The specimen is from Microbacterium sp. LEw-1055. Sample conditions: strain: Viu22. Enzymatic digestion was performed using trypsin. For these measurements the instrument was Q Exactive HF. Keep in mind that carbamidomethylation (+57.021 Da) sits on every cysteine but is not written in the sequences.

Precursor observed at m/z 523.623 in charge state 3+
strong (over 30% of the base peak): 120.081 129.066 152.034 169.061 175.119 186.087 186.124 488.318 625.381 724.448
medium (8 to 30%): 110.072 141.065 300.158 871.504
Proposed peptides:
1. GQNVADLFVHTLVR (very likely)
Elemental formula: C70H113N21O20
Calculated monoisotopic mass: 1567.8471 Da
Share of listed intensity explained: 72%
Bonds covered: 6 of 13
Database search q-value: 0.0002
Annotated peaks:
* 175.119 = y1
* 488.318 = y4
* 625.381 = y5
* 724.448 = y6
* 871.504 = y7
* 186.087 = b2
* 169.061 = b2-NH3
* 300.158 = ADL internal
* 110.072 = H immonium
* 120.081 = F immonium